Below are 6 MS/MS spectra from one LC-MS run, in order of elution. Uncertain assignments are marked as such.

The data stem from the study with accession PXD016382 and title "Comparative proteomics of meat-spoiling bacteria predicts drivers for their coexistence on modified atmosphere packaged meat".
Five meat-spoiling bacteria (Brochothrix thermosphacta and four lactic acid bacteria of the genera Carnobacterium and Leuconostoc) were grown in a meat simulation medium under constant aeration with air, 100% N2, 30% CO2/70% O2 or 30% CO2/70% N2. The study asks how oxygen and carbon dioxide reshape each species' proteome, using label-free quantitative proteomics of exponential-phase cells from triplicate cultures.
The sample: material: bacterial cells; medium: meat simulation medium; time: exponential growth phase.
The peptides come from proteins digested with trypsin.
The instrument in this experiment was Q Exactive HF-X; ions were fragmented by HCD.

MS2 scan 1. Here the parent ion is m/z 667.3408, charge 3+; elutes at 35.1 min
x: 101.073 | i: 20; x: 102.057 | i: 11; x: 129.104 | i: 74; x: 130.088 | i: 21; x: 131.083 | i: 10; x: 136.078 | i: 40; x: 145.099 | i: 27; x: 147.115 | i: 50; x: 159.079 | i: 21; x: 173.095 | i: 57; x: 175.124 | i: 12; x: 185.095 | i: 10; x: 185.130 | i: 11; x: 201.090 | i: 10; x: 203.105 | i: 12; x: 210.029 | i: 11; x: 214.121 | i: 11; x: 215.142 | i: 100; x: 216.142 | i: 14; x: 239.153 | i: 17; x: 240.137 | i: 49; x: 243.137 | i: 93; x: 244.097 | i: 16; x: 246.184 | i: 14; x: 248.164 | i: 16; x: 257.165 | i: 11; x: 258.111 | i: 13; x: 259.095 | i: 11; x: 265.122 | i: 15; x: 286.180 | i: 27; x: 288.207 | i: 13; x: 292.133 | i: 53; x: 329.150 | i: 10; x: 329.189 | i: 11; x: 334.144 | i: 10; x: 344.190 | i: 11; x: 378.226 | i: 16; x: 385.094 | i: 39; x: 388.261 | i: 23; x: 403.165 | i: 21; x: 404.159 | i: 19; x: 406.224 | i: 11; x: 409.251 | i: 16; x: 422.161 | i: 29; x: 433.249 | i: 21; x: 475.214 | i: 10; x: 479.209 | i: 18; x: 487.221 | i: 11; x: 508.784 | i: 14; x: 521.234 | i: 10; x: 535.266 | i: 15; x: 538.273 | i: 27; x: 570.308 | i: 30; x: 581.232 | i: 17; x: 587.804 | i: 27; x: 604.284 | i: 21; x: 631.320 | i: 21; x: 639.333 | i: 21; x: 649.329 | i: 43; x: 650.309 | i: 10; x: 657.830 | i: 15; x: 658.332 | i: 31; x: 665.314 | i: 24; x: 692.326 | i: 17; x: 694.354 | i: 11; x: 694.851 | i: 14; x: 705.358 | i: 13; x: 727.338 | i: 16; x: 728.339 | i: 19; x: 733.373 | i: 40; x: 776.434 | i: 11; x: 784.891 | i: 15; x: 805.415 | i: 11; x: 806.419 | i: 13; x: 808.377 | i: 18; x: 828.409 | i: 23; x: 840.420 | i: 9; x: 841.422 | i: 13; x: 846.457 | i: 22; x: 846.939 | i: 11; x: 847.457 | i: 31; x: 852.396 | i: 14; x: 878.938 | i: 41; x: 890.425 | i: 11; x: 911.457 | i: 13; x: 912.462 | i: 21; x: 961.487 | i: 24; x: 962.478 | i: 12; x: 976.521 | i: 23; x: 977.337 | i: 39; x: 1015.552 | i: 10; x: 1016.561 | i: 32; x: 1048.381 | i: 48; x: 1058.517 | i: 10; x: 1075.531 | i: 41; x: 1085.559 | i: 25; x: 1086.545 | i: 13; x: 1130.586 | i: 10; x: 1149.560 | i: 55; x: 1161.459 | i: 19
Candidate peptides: {"LETSYQKPTVM(+15.99)SDDAGLK isolated at M+1": "90%"}
Theoretical neutral mass: 1997.9616 Da; Explained intensity: 31%
Identified fragments:
- 215.142: a2+
- 243.137: b2+
- 129.104: y1-H2O+
- 1149.560: y11+
- 147.115: y1+
- 878.938: y16++
- 136.078: imm(Y)
- 1085.559: y11-CH4SO+
- 388.261: y4+
- 828.409: y15++
- 130.088: y1-NH3+
- 639.333: y12++
- 101.073: imm(Q)
- 244.097: int. DAG
- 784.891: y14++
- 852.396: y8+
- 694.851: y13-NH3++
- 694.354: y13-H2O++
- 344.190: b3+
- 102.057: imm(E)
- 846.939: y16-CH4SO++
- 1130.586: b10-NH3+

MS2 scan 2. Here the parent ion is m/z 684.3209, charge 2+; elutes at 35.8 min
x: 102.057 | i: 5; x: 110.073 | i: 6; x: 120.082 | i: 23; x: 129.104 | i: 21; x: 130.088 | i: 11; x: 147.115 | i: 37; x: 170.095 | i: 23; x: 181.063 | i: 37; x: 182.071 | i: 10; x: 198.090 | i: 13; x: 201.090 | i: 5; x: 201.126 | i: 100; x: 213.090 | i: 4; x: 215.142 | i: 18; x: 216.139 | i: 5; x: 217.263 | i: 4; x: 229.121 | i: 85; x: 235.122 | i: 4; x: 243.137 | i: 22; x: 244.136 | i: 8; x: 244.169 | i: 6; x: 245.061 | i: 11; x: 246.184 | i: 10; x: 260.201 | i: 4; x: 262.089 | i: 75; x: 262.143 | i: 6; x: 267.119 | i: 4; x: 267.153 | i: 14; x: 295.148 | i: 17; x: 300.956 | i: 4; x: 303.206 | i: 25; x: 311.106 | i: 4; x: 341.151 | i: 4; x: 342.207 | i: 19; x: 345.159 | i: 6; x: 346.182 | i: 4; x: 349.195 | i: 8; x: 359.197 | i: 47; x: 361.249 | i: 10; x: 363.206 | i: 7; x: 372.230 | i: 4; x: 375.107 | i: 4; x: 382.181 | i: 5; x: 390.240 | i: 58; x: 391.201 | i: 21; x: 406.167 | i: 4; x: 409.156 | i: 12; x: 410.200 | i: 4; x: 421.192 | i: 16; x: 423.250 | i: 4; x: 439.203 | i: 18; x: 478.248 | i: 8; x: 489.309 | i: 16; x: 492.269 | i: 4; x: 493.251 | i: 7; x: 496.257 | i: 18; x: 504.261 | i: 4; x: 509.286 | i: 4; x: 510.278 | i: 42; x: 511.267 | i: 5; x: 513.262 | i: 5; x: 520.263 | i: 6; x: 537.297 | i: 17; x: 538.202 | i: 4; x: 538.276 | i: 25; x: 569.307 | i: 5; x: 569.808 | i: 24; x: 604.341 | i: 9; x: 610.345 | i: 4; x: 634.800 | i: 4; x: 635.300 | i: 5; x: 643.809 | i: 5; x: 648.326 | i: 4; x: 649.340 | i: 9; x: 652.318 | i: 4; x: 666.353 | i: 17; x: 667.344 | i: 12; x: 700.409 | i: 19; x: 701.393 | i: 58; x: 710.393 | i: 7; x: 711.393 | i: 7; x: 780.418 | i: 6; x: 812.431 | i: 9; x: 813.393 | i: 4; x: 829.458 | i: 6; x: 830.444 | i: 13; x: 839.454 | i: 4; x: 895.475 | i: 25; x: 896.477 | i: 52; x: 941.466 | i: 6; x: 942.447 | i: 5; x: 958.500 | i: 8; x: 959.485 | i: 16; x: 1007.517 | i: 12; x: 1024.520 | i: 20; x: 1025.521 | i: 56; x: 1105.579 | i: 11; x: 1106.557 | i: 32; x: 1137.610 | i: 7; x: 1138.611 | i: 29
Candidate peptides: {"NM(+15.99)FEEPN(+0.98)QTIK": "50%", "NM(+15.99)FEEPN(+0.98)QTLK": "50%"}
Identified fragments (best match):
- 262.089: b2+
- 701.393: y6+
- 147.115: y1+
- 1106.557: y9+
- 120.082: imm(F)
- 129.104: y1-H2O+
- 959.485: y8+
- 489.309: y4+
- 198.090: b2-CH4SO+
- 830.444: y7+
- 409.156: b3+
- 130.088: y1-NH3+
- 245.061: b2-NH3+
- 361.249: y3+
- 812.431: y7-H2O+
- 604.341: y5+
- 345.159: b3-CH4SO+
- 941.466: y8-H2O+
- 102.057: imm(E)
- 942.447: y8-NH3+
- 538.202: b4+
- 652.318: precursor-CH4SO++
- 260.201: y2+
- 341.151: int. PN(+0.98)Q
- 406.167: int. FEE

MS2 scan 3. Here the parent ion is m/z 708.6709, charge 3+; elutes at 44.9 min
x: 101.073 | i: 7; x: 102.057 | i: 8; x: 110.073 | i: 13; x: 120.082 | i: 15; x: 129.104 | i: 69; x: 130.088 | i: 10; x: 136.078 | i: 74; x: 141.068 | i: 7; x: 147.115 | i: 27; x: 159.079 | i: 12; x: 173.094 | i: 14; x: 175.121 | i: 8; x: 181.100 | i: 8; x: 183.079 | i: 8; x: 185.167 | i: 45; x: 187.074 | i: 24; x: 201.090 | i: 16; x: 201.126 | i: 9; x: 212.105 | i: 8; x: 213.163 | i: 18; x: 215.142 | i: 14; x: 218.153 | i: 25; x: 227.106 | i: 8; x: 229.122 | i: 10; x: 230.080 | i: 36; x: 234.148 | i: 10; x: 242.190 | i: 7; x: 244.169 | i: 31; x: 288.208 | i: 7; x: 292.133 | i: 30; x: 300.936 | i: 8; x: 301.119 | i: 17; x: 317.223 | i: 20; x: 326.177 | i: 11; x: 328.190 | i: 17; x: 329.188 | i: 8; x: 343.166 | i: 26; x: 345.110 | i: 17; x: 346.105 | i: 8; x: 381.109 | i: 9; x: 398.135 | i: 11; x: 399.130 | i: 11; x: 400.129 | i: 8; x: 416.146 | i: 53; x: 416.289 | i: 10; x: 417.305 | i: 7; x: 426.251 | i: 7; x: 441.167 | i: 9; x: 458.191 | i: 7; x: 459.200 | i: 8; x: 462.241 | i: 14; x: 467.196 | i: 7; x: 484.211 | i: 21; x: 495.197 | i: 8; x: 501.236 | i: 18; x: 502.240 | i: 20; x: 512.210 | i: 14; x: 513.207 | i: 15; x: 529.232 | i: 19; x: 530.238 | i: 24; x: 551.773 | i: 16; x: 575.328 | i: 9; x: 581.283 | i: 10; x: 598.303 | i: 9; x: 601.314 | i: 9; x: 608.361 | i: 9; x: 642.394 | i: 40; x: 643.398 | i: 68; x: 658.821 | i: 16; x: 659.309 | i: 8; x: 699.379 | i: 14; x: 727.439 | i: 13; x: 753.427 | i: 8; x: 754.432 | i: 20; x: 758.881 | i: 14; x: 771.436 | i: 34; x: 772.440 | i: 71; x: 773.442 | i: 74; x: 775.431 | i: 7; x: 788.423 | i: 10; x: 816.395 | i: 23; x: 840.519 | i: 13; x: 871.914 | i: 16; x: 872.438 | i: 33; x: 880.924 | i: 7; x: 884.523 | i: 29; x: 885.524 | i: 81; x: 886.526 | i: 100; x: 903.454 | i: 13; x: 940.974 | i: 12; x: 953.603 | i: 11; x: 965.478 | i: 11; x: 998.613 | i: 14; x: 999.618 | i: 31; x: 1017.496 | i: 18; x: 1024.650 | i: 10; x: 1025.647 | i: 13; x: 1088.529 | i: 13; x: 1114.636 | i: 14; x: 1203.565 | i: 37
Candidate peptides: {"EAYQDSLGSYHPHFWASK isolated at M+1": "75%", "none of these": "25%"}
Identified fragments:
- 136.078: imm(Y)
- 129.104: y1-H2O+
- 147.115: y1+
- 816.395: y14++
- 658.821: y11++
- 201.090: b2+
- 871.914: y15-NH3++
- 120.082: imm(F)
- 173.094: a2+
- 758.881: y13++
- 110.073: imm(H)
- 130.088: y1-NH3+
- 234.148: y2+
- 183.079: b2-H2O+
- 102.057: a1+
- 101.073: imm(Q)

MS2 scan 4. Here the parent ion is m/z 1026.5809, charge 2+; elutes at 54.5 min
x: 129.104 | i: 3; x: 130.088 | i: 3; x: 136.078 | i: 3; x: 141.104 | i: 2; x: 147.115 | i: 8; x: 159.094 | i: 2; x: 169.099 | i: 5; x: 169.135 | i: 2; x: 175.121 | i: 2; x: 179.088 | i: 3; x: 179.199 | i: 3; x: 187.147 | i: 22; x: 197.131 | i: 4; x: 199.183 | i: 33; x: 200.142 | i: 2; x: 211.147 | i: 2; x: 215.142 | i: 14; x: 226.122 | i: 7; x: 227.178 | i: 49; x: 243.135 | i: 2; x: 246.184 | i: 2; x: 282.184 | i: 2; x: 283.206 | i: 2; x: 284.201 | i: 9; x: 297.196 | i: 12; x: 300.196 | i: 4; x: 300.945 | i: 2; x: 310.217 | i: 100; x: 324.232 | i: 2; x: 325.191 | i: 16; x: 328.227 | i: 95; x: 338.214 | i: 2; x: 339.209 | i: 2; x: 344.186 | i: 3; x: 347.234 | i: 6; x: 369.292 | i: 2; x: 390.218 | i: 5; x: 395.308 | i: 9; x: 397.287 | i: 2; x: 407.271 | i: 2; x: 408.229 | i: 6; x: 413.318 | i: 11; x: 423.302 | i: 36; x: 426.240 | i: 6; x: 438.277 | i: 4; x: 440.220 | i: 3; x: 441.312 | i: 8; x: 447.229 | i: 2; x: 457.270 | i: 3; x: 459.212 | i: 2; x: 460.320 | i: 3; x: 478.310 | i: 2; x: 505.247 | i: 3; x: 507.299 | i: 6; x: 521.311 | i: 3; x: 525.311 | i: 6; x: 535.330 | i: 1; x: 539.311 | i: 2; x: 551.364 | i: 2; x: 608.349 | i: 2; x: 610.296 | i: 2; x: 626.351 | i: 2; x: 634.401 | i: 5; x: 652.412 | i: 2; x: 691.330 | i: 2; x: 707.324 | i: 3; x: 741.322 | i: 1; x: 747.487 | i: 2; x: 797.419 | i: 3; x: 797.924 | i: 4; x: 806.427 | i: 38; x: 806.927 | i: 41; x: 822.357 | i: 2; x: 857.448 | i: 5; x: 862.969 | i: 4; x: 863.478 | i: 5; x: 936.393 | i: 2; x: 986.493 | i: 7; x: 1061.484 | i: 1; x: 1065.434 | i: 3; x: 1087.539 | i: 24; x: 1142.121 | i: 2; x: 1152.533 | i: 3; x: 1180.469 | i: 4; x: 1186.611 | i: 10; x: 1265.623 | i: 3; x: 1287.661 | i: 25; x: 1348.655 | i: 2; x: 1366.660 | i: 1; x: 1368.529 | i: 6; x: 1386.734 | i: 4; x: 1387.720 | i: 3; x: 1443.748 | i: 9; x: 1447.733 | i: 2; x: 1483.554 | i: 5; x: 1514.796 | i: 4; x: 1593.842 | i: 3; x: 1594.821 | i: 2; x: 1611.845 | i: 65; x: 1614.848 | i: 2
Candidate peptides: {"IITIPAGVTVTEN(-17.03)GNEITVK": "35%", "IITIPAGVTVTENGN(-17.03)EITVK": "35%", "none of these": "30%"}
Identified fragments (best match):
- 310.217: b3-H2O+
- 328.227: b3+
- 1611.845: y16+
- 227.178: b2+
- 806.927: y16++ isotope
- 806.427: y16++
- 423.302: b4-H2O+
- 199.183: a2+
- 1287.661: y12+
- 1087.539: y10+
- 187.147: int. IT-CO
- 325.191: int. PAGV
- 215.142: int. IT
- 413.318: a4+
- 1186.611: y11+
- 1443.748: y14+
- 147.115: y1+
- 441.312: b4+
- 226.122: int. PAG
- 986.493: y9+
- 347.234: y3+
- 426.240: int. PAGVT
- 525.311: int. PAGVTV
- 863.478: y17++ isotope
- 169.099: int. PA
- 857.448: y8+
- 197.131: int. IT-H2O
- 862.969: y17++
- 1386.734: y13+
- 300.196: int. VTV
- 1514.796: y15+
- 797.924: y16-H2O++ isotope
- 344.186: int. EIT
- 129.104: y1-H2O+
- 460.320: y4+
- 797.419: y16-H2O++
- 130.088: y1-NH3+
- 1593.842: y16-H2O+
- 141.104: int. PA-CO
- 747.487: b8-H2O+
- 1594.821: y16-NH3+
- 211.147: int. IP
- 243.135: int. EI
- 246.184: y2+
- 282.184: int. IPA
- 339.209: int. IPAG

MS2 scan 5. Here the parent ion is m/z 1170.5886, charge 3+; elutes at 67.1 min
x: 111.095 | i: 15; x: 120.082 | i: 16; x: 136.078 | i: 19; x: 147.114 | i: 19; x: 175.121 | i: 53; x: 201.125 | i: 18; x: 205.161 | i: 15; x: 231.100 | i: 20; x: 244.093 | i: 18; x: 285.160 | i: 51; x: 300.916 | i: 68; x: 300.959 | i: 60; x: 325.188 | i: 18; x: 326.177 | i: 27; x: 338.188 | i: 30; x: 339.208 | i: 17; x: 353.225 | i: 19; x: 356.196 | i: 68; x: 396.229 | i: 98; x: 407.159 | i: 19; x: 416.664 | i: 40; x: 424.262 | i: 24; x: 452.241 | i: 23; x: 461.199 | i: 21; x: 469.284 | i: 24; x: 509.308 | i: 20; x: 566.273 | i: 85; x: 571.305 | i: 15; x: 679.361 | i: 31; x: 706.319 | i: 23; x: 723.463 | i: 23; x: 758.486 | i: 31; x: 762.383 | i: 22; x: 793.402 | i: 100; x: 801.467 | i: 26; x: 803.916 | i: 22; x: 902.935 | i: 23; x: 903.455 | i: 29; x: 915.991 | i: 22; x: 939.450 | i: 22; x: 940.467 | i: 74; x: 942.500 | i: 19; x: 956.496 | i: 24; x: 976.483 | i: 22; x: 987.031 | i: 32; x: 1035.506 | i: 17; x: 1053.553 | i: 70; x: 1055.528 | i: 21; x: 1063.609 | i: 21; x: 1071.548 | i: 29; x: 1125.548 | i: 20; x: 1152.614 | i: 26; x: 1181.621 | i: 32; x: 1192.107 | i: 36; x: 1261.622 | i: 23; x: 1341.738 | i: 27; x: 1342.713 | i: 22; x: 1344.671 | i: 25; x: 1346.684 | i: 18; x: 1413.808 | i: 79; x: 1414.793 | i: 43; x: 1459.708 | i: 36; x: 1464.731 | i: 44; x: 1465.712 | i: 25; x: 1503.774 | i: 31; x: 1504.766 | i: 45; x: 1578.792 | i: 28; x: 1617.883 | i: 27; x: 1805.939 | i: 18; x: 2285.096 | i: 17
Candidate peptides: {"NGLAIYENPVGVM(+15.99)TNNPTFDYQLFNLNNYR isolated at M+2": "75%", "NGLAIYENPVGVM(+15.99)TN(+0.98)NPTFDYQLFNLNNYR isolated at M+1": "5%", "NGLAIYENPVGVM(+15.99)TNN(+0.98)PTFDYQLFNLNNYR isolated at M+1": "5%", "none of these": "15%"}
Identified fragments (best match):
- 793.402: y6+
- 566.273: y4+
- 940.467: y7+
- 1053.553: y8+
- 356.196: b4+
- 175.121: y1+
- 285.160: b3+
- 1459.708: y11+
- 1181.621: y9+
- 679.361: y5+
- 338.188: y2+
- 1071.548: b10+
- 1344.671: y10+
- 469.284: b5+
- 452.241: b5-NH3+
- 902.935: y14++
- 136.078: imm(Y)
- 407.159: int. YEN
- 120.082: imm(F)

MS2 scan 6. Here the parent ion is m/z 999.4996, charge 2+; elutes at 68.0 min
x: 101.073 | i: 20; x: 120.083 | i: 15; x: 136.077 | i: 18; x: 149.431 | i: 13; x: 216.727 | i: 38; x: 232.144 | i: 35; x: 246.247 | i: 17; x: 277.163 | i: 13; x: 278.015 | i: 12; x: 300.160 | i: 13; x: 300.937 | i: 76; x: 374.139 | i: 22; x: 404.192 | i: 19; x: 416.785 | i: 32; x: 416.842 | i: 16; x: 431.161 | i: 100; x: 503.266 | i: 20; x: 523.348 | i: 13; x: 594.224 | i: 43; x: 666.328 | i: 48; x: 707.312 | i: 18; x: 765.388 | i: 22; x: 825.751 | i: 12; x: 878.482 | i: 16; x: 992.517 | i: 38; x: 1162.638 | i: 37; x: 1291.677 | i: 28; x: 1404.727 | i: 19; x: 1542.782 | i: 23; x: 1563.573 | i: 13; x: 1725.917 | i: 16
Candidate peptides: {"EN(-17.03)FGYLEGINLVYVGDGR": "70%", "none of these": "30%"}
Identified fragments:
- 431.161: b4+
- 666.328: y6+
- 594.224: b5+
- 992.517: y9+
- 1162.638: y11+
- 232.144: y2+
- 1291.677: y12+
- 374.139: b3+
- 765.388: y7+
- 503.266: y5+
- 404.192: y4+
- 707.312: b6+
- 136.077: imm(Y)
- 878.482: y8+
- 120.083: imm(F)
- 300.160: int. LEG